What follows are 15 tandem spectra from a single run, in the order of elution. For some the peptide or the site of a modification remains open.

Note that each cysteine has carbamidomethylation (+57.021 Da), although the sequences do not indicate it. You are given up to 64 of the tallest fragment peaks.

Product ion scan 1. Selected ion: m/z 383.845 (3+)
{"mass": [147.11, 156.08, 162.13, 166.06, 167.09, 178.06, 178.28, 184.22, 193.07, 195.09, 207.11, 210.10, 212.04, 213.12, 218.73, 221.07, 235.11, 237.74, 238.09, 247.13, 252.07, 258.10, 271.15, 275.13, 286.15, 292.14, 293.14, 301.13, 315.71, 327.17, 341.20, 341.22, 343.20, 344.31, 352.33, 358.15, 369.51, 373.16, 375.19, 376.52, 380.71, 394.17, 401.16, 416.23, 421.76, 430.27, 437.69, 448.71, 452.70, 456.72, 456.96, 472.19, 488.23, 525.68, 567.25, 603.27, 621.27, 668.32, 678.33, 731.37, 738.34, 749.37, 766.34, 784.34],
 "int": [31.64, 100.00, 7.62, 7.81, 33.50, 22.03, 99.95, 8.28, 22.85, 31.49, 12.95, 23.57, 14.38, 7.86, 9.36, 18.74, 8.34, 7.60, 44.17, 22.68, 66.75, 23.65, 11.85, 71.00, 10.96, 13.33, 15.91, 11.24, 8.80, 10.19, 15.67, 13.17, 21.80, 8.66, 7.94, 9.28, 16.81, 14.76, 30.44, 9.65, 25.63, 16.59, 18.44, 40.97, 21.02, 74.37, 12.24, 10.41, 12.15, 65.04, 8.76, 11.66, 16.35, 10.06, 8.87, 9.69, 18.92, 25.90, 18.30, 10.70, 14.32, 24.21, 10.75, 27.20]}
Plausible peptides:
1. (+43.01)-GHYANRCTK [moderate]
Interpreted peaks: 147.11: y1, 678.33: y5, 749.37: y6, 375.19: y6++, 456.72: y7++, 238.09: b2, 401.16: b3, 472.19: b4, 731.37: y6-H2O, 210.10: a2, 373.16: a3

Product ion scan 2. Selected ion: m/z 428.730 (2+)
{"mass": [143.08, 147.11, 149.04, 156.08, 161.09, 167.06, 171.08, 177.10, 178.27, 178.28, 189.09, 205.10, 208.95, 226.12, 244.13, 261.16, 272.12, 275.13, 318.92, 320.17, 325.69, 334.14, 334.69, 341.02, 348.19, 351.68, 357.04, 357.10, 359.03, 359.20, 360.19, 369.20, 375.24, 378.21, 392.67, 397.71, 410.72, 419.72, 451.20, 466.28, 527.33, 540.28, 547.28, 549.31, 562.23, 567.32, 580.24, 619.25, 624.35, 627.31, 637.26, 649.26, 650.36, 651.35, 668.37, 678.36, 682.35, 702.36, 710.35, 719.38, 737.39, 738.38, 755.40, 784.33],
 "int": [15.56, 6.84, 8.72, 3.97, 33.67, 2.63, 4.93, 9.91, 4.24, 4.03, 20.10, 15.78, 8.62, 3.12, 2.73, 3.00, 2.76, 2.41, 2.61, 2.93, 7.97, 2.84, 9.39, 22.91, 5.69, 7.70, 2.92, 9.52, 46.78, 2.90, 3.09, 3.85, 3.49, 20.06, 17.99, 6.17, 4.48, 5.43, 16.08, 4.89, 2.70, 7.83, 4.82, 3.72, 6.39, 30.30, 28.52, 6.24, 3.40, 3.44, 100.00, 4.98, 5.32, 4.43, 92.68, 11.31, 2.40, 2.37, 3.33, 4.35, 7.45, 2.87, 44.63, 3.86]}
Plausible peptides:
1. TSTTRYK [very strong]
Interpreted peaks: 147.11: y1, 466.28: y3, 567.32: y4, 668.37: y5, 334.69: y5++, 755.40: y6, 378.21: y6++, 189.09: b2, 547.28: b5, 710.35: b6, 549.31: y4-H2O, 650.36: y5-H2O, 651.35: y5-NH3, 325.69: y5-H2O++, 737.39: y6-H2O, 738.38: y6-NH3, 369.20: y6-H2O++, 171.08: b2-H2O, 272.12: b3-H2O, 161.09: a2, 682.35: a6, 419.72: precursor-H2O++, 320.17: int(RY), 359.20: int(TTR)

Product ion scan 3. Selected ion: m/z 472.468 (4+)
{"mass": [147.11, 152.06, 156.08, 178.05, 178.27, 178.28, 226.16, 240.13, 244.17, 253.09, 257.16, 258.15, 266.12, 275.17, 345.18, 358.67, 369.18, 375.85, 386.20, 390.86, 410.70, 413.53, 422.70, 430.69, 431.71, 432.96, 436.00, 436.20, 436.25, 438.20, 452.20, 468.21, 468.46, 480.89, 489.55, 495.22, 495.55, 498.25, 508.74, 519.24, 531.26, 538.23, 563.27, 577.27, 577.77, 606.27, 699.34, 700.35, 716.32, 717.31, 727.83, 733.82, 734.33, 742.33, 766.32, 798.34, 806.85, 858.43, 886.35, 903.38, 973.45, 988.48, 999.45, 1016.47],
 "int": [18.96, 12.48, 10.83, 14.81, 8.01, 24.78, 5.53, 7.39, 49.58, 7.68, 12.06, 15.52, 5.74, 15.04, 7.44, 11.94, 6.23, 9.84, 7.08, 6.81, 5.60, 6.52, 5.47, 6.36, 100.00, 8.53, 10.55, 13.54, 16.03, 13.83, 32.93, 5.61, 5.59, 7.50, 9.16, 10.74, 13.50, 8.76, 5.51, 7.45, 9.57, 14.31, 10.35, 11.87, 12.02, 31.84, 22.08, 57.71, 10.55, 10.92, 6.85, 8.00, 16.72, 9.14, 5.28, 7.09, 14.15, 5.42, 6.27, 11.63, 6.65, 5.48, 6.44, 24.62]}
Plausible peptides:
1. (+43.01)-DHNAREHIHQSDEQK [moderate]
Interpreted peaks: 147.11: y1, 275.17: y2, 519.24: y4, 606.27: y5, 734.33: y6, 436.20: y7++, 531.26: y13+++, 432.96: y14++++, 766.32: b6, 903.38: b7, 452.20: b7++, 1016.47: b8, 508.74: b8++, 577.27: b9++, 742.33: b12++, 495.22: b12+++, 806.85: b13++, 538.23: b13+++, 257.16: y2-H2O, 258.15: y2-NH3, 386.20: y3-H2O, 716.32: y6-H2O, 717.31: y6-NH3, 358.67: y6-H2O++, 886.35: b7-NH3, 999.45: b8-NH3, 733.82: b12-NH3++, 798.34: b13-NH3++, 988.48: a8, 468.21: precursor-NH3++++, 468.46: precursor-NH3++++ 13C, 495.55: b12+++ 13C, 577.77: b9++ 13C

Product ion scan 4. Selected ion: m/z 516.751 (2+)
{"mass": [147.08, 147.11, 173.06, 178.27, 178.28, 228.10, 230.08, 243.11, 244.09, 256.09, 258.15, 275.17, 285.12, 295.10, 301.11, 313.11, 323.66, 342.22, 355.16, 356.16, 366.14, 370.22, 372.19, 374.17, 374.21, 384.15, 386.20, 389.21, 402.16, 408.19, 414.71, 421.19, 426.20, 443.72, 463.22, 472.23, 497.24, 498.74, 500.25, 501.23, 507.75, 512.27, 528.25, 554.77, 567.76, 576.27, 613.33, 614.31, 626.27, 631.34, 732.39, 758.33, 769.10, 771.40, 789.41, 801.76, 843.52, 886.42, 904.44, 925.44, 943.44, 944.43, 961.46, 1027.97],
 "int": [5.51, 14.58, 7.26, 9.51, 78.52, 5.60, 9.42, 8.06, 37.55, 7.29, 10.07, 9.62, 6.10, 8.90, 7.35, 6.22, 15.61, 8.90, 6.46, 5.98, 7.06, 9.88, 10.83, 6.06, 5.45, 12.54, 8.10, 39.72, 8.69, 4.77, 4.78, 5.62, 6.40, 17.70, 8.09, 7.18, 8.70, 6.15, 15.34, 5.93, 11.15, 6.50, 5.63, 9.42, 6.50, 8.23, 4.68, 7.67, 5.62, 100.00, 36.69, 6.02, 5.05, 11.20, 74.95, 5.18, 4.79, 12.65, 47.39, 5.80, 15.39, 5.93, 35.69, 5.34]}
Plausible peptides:
1. AGN(+0.98)GTLENQK [very strong]
Interpreted peaks: 147.11: y1, 275.17: y2, 389.21: y3, 631.34: y5, 732.39: y6, 789.41: y7, 904.44: y8, 961.46: y9, 244.09: b3, 301.11: b4, 402.16: b5, 758.33: b8, 258.15: y2-NH3, 372.19: y3-NH3, 500.25: y4-H2O, 501.23: y4-NH3, 613.33: y5-H2O, 614.31: y5-NH3, 771.40: y7-H2O, 386.20: y7-H2O++, 886.42: y8-H2O, 443.72: y8-H2O++, 943.44: y9-H2O, 944.43: y9-NH3, 472.23: y9-H2O++, 384.15: b5-H2O, 497.24: b6-H2O, 626.27: b7-H2O, 374.17: a5, 507.75: precursor-H2O++, 173.06: int(GN(+0.98)), 230.08: int(GN(+0.98)G), 243.11: int(NQ)

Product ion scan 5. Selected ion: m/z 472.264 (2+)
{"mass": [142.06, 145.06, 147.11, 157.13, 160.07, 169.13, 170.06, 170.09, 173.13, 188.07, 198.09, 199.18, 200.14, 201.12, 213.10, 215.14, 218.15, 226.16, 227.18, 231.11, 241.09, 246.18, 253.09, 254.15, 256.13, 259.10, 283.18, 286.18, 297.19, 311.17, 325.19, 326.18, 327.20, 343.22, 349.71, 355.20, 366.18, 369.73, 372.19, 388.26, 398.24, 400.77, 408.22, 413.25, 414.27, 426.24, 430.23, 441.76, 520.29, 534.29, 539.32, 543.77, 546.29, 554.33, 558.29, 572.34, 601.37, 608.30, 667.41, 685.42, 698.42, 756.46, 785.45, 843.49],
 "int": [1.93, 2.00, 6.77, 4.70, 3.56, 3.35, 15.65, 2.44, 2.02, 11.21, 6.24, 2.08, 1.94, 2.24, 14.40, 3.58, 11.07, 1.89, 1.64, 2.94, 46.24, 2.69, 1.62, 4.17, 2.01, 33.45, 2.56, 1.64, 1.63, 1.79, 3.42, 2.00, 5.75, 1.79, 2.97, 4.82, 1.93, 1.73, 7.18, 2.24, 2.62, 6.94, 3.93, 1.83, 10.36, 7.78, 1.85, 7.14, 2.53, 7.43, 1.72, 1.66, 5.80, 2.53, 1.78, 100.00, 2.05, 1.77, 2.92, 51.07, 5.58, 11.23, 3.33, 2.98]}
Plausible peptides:
1. (+43.01)-GSAITGPVAK [strong]
Interpreted peaks: 147.11: y1, 218.15: y2, 414.27: y4, 572.34: y6, 685.42: y7, 343.22: y7++, 756.46: y8, 843.49: y9, 188.07: b2, 259.10: b3, 372.19: b4, 200.14: y2-H2O, 201.12: y2-NH3, 554.33: y6-H2O, 667.41: y7-H2O, 369.73: y8-H2O++, 413.25: y9-H2O++, 170.06: b2-H2O, 241.09: b3-H2O, 160.07: a2, 231.11: a3, 215.14: int(IT), 254.15: int(GPV), 256.13: int(TGP), 286.18: int(AIT), 325.19: int(GPVA), 355.20: int(TGPV)

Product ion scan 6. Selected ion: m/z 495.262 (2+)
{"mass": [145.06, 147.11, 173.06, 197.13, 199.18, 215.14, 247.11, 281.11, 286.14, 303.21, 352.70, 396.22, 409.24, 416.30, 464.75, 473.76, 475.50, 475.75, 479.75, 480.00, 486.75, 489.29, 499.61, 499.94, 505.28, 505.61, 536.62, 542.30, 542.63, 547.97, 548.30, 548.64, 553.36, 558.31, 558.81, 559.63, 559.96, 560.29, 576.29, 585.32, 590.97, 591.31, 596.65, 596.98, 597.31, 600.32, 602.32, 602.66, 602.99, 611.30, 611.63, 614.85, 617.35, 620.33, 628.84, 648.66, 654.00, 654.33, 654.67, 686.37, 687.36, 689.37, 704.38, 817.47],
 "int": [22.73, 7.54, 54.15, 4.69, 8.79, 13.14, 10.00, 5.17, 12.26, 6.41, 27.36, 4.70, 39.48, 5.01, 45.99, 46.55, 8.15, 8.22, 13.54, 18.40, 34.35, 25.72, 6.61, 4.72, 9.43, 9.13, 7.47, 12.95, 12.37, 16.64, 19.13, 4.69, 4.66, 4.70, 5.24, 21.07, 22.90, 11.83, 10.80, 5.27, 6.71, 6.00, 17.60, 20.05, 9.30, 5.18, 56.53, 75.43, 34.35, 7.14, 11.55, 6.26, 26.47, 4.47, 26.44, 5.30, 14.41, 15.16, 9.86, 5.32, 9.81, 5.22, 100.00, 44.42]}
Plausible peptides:
1. (+43.01)-ELSQWRK [strong]
Interpreted peaks: 147.11: y1, 303.21: y2, 489.29: y3, 617.35: y4, 704.38: y5, 352.70: y5++, 817.47: y6, 409.24: y6++, 173.06: b1, 286.14: b2, 600.32: y4-NH3, 686.37: y5-H2O, 687.36: y5-NH3, 145.06: a1, 486.75: precursor-NH3++

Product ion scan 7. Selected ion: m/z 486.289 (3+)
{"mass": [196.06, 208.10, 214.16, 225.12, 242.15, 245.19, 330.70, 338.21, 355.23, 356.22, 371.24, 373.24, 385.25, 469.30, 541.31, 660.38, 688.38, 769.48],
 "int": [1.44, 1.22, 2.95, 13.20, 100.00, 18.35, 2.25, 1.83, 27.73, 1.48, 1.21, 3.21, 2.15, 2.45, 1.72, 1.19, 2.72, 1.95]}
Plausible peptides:
1. VVRDAFPEAIIVK [weak]
Interpreted peaks: 769.48: y7, 385.25: y7++, 541.31: b5, 688.38: b6, 660.38: a6

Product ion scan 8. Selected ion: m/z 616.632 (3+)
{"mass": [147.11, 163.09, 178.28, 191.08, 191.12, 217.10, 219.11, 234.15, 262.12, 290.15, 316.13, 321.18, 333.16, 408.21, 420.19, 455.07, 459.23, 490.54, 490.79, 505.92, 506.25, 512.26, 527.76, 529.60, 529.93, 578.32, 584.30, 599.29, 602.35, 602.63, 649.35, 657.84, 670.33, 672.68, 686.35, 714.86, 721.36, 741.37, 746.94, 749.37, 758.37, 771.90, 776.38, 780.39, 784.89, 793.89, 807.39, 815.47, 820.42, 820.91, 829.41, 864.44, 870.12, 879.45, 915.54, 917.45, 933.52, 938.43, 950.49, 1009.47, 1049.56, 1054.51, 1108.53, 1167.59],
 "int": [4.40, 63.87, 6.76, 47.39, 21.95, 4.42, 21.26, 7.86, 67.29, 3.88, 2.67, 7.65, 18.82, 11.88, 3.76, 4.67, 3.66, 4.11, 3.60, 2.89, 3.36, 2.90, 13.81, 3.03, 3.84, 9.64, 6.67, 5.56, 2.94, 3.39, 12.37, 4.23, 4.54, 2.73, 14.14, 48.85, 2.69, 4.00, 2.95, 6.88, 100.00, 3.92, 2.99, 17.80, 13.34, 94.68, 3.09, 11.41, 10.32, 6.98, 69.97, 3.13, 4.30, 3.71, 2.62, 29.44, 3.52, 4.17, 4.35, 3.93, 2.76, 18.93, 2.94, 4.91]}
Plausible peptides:
1. (+43.01)-FAASGGFLHHMAGLSSSK [strong]
Interpreted peaks: 147.11: y1, 234.15: y2, 321.18: y3, 408.21: y4, 578.32: y6, 649.35: y7, 780.39: y8, 917.45: y9, 459.23: y9++, 1054.51: y10, 527.76: y10++, 1167.59: y11, 584.30: y11++, 657.84: y12++, 686.35: y13++, 714.86: y14++, 758.37: y15++, 505.92: y15+++, 793.89: y16++, 529.60: y16+++, 829.41: y17++, 191.08: b1, 262.12: b2, 333.16: b3, 420.19: b4, 749.37: y15-H2O++, 784.89: y16-H2O++, 776.38: b8-H2O, 163.09: a1, 506.25: y15+++ 13C, 529.93: y16+++ 13C

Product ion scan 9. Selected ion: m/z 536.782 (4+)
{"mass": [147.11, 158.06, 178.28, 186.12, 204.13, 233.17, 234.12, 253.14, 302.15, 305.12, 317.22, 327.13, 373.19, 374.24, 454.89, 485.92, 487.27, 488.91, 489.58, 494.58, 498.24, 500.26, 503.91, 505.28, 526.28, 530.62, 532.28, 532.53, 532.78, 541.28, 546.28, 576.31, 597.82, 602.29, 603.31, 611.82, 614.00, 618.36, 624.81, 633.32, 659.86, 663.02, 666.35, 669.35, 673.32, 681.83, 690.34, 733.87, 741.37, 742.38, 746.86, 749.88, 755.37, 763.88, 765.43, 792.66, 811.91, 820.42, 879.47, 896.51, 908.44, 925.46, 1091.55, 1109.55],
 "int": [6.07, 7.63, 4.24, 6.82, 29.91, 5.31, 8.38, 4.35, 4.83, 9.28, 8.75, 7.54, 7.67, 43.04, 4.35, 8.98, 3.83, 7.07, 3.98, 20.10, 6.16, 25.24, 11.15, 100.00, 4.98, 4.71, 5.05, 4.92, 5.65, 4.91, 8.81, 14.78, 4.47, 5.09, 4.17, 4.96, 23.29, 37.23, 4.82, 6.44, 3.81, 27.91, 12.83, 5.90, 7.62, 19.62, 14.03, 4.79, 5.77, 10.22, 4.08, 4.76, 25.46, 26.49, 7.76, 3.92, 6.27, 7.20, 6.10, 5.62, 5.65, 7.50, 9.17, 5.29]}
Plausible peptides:
1. (+43.01)-NFIHRDVKPDNFLMGLGK [strong]
Interpreted peaks: 147.11: y1, 204.13: y2, 317.22: y3, 374.24: y4, 505.28: y5, 253.14: y5++, 618.36: y6, 765.43: y7, 879.47: y8, 1091.55: y10, 546.28: y10++, 659.86: y12++, 530.62: y14+++, 576.31: y15+++, 614.00: y16+++, 663.02: y17+++, 158.06: b1, 305.12: b2, 925.46: b7, 633.32: b10++, 690.34: b11++, 763.88: b12++, 820.42: b13++, 186.12: y2-H2O, 908.44: b7-NH3, 624.81: b10-NH3++, 681.83: b11-NH3++, 755.37: b12-NH3++, 811.91: b13-NH3++, 532.28: precursor-H2O++++, 532.53: precursor-NH3++++, 302.15: int(LMG), 327.13: int(PDN), 532.78: precursor-NH3++++ 13C

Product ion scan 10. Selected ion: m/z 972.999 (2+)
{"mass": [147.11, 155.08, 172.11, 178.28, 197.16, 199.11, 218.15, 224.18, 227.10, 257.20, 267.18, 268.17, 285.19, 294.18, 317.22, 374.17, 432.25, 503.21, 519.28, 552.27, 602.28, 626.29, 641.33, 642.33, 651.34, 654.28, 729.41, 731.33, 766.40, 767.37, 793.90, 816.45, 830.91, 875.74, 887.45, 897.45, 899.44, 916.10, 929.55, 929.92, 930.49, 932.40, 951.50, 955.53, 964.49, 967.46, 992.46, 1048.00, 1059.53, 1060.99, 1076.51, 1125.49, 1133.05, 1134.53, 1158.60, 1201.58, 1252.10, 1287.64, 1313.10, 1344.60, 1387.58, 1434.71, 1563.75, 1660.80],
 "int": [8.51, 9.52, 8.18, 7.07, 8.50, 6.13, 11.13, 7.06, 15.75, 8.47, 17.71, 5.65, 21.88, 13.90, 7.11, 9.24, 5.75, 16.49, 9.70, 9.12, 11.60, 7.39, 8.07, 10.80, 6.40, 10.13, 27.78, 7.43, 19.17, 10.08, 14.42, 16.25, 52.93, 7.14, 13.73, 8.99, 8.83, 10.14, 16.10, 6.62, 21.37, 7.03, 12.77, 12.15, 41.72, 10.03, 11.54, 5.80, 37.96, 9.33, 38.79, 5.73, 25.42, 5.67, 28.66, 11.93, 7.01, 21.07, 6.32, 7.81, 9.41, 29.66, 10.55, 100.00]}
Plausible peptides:
1. (+43.01)-KIPEFEVENSPLSDVAK [strong]
Interpreted peaks: 147.11: y1, 218.15: y2, 317.22: y3, 432.25: y4, 519.28: y5, 729.41: y7, 816.45: y8, 930.49: y9, 1059.53: y10, 1158.60: y11, 1287.64: y12, 1434.71: y13, 1563.75: y14, 1660.80: y15, 830.91: y15++, 887.45: y16++, 172.11: b1, 285.19: b2, 267.18: b2-H2O, 268.17: b2-NH3, 641.33: b5-NH3, 257.20: a2, 964.49: precursor-NH3++, 199.11: int(PE-CO), 227.10: int(PE), 374.17: int(PEF), 503.21: int(PEFE), 602.28: int(PEFEV), 731.33: int(PEFEVE)

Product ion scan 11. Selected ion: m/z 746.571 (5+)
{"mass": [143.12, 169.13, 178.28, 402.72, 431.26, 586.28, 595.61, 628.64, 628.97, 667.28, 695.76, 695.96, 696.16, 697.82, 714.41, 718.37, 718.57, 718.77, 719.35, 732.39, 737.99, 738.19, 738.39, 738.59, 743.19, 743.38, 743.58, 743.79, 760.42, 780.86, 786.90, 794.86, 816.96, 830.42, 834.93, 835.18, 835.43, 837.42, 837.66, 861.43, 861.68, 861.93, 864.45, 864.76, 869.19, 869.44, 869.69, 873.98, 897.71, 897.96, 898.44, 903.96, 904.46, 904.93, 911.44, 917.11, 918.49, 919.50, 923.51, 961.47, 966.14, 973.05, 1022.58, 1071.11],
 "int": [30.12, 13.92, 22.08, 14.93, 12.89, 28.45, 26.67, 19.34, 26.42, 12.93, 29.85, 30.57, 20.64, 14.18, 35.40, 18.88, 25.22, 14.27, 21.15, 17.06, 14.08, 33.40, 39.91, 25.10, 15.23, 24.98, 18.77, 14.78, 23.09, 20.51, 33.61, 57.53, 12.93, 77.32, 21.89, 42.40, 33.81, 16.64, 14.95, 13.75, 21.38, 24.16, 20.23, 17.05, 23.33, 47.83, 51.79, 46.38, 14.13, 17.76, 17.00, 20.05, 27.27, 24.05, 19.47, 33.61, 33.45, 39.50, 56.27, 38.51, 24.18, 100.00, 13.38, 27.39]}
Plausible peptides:
1. GLDPHQALFGTSGEHFNLFSGGSERAGDLGEIGLNK at M+1 [strong]
Interpreted peaks: 431.26: y4, 786.90: y16++, 830.42: y17++, 903.96: y18++, 917.11: y27+++, 966.14: y28+++, 719.35: b7, 904.93: b17++, 961.47: b18++, 143.12: a2, 904.46: y18++ 13C

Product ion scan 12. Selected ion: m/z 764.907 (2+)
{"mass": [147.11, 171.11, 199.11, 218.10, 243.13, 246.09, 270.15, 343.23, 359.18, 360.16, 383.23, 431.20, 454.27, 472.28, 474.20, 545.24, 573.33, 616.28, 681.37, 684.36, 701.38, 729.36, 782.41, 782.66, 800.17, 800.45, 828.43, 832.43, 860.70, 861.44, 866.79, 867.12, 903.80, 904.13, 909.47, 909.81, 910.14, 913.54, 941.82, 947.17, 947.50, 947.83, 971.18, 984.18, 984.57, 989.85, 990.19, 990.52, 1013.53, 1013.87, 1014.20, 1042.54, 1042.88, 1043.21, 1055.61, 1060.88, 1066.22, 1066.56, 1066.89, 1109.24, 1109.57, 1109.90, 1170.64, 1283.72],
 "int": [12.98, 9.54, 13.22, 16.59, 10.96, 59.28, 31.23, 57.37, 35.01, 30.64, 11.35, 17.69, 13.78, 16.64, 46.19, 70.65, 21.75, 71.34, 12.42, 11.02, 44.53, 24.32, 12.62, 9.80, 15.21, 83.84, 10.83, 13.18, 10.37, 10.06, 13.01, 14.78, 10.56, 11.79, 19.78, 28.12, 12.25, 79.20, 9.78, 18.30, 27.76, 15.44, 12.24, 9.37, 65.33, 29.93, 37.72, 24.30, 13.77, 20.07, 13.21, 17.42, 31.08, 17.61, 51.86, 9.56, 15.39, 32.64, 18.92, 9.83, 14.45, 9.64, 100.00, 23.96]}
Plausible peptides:
1. (+43.01)-AMLDAALVQTEPVK [strong]
Interpreted peaks: 147.11: y1, 343.23: y3, 472.28: y4, 573.33: y5, 701.38: y6, 800.45: y7, 913.54: y8, 984.57: y9, 1055.61: y10, 1170.64: y11, 1283.72: y12, 246.09: b2, 359.18: b3, 474.20: b4, 545.24: b5, 616.28: b6, 729.36: b7, 828.43: b8, 454.27: y4-H2O, 684.36: y6-NH3, 218.10: a2, 360.16: int(MLD), 431.20: int(MLDA)

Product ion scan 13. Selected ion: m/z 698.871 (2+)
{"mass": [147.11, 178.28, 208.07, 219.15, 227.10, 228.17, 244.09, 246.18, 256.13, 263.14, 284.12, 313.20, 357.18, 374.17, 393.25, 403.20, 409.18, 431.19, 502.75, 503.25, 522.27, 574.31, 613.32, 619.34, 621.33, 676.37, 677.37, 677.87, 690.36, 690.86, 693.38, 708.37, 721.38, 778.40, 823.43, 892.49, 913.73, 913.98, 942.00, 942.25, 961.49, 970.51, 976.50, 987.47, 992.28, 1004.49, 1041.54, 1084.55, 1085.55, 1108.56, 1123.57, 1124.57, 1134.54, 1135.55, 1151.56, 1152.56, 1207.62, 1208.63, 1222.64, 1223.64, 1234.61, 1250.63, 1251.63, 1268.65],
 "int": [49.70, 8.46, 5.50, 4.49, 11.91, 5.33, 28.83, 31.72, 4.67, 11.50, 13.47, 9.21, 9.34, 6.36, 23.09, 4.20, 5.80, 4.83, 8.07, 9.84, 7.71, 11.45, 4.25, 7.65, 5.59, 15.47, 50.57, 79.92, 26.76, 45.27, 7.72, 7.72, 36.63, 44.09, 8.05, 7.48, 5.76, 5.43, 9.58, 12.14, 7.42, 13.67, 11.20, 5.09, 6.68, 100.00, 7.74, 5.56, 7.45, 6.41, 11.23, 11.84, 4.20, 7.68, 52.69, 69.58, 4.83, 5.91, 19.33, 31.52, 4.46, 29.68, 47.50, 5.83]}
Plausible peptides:
1. (+43.01)-LRNFFGPEFVK [moderate]
Interpreted peaks: 147.11: y1, 246.18: y2, 393.25: y3, 619.34: y5, 676.37: y6, 823.43: y7, 970.51: y8, 1084.55: y9, 313.20: b2, 574.31: b4, 721.38: b5, 778.40: b6, 1004.49: b8, 502.75: b8++, 1151.56: b9, 1250.63: b10, 228.17: y2-H2O, 1222.64: y10-H2O, 987.47: b8-NH3, 1134.54: b9-NH3, 693.38: a5, 976.50: a8, 1123.57: a9, 690.36: precursor-NH3++, 227.10: int(PE), 284.12: int(GPE), 374.17: int(PEF), 431.19: int(FGPE), 503.25: b8++ 13C, 1085.55: y9 13C, 1124.57: a9 13C, 1152.56: b9 13C

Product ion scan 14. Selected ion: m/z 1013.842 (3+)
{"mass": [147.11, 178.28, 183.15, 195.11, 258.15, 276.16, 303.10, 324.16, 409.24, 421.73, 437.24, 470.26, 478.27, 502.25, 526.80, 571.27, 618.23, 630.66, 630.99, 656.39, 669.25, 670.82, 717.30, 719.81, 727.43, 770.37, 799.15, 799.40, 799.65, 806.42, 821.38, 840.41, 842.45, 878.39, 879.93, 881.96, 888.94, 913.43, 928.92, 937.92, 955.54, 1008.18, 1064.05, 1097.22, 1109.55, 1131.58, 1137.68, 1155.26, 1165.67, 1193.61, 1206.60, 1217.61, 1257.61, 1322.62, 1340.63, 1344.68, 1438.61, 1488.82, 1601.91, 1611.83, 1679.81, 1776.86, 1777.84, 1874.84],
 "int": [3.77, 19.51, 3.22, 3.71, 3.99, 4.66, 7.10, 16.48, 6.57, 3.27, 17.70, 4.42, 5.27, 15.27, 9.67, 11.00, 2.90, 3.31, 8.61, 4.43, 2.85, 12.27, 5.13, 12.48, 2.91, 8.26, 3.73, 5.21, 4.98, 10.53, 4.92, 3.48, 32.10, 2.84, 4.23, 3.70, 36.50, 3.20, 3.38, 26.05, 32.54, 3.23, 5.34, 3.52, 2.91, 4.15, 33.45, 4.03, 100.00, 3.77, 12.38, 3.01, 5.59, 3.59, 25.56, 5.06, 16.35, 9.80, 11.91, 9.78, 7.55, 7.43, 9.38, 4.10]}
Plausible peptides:
1. LRCLLADLPLPPELPGGDDLSKS(+79.97)PEEK [very strong]
Interpreted peaks: 147.11: y1, 276.16: y2, 502.25: y4, 669.25: y5, 1438.61: y13, 719.81: y13++, 1874.84: y17, 937.92: y17++, 656.39: b5, 727.43: b6, 842.45: b7, 421.73: b7++, 955.54: b8, 478.27: b8++, 526.80: b9++, 1165.67: b10, 1488.82: b13, 1601.91: b14, 258.15: y2-H2O, 571.27: y5-H3PO4, 1340.63: y13-H3PO4, 670.82: y13-H3PO4++, 1679.81: y16-H3PO4, 840.41: y16-H3PO4++, 1776.86: y17-H3PO4, 888.94: y17-H3PO4++, 928.92: y17-H2O++, 1137.68: a10, 195.11: int(PP), 324.16: int(PPE), 437.24: int(LPPE)

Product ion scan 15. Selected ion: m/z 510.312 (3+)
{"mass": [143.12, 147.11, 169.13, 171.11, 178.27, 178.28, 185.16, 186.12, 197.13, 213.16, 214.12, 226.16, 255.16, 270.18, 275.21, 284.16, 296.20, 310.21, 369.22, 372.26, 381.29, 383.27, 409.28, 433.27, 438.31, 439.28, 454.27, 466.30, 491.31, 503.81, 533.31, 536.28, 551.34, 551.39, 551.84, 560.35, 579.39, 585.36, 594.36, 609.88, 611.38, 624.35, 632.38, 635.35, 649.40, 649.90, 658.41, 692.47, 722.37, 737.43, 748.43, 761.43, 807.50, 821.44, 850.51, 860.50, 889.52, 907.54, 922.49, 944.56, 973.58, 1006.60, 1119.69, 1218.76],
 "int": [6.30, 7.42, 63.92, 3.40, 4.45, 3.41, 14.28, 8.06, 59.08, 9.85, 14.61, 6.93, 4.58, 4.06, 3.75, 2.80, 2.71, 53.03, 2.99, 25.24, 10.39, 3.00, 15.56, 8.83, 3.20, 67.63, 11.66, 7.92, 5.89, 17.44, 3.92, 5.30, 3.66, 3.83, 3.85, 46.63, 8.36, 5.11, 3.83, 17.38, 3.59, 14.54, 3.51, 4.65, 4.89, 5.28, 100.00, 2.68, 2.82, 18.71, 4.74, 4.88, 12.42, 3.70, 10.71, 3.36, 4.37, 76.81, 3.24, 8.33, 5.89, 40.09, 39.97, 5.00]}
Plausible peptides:
1. (+43.01)-GIPVLVGLLDHPKK [moderate]
Interpreted peaks: 147.11: y1, 275.21: y2, 372.26: y3, 255.16: y4++, 624.35: y5, 737.43: y6, 369.22: y6++, 850.51: y7, 907.54: y8, 454.27: y8++, 1006.60: y9, 503.81: y9++, 1119.69: y10, 560.35: y10++, 1218.76: y11, 609.88: y11++, 658.41: y12++, 439.28: y12+++, 214.12: b2, 491.31: y4-H2O, 889.52: y8-H2O, 551.34: y10-H2O++, 649.40: y12-H2O++, 186.12: a2, 143.12: int(GL-CO), 169.13: int(PV-CO), 171.11: int(GL), 185.16: int(VL-CO), 197.13: int(PV), 213.16: int(VL), 226.16: int(PK), 270.18: int(LVG), 310.21: int(IPV), 383.27: int(LVGL), 409.28: int(PVLV), 466.30: int(PVLVG), 579.39: int(PVLVGL), 551.84: y10-H2O++ 13C, 649.90: y12-H2O++ 13C

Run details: The study's record names Homo sapiens and Mus musculus. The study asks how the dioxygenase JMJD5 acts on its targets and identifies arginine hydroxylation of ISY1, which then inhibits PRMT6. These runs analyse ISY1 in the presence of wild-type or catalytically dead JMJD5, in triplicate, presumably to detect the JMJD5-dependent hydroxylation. Sample conditions: genotype: JMJD5 catalytically dead mutant. The proteins were cleaved with trypsin. The spectra come from Orbitrap Fusion Lumos, and fragmentation was by HCD.